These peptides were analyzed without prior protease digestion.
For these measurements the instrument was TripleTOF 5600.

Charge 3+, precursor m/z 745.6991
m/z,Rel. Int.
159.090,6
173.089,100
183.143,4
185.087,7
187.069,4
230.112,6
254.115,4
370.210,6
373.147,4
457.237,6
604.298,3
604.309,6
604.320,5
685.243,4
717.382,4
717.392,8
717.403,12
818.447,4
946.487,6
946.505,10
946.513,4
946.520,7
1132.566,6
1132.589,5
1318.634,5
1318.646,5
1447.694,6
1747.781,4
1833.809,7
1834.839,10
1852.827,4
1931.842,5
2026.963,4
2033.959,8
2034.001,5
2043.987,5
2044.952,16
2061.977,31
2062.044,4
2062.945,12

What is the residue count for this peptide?
22 amino acid residues.

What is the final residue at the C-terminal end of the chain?
The residue is glycine (G).

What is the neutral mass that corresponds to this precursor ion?
2234.075 Da, from (m/z − 1.00728) × 3.

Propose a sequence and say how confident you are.
SPSGKFITQWGEESSGSSPLPG
P(correct): 0.99
Competing matches: none

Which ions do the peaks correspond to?
y2 = 173.09, b20-H2O = 2044.95, b20 = 2062.95, b18-H2O = 1834.84, b9 = 946.51, b7 = 717.39, y20-NH3 = 2033.96, b2 = 185.09, b13 = 1447.69, W immonium = 159.09, b6 = 604.31, int PSGK = 370.21, b5 = 457.24, int TQ = 230.11, b19-H2O = 1931.84, b12 = 1318.65, b10 = 1132.59, b8 = 818.45, b3-H2O = 254.12, int WGE = 373.15, b18 = 1852.83, b17-H2O = 1747.78, int GE = 187.07

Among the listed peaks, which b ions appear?
b2, b5, b6, b7, b8, b9, b10, b12, b13, b18 and b20.

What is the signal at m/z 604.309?
The peak at m/z 604.309 is the ion b6, which here means the first 6 residues (SPSGKF), charge 1+.

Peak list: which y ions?
y2.

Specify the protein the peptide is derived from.
Peptidyl-glycine alpha-amidating monooxygenase (PAM, P19021), residues 660 to 681.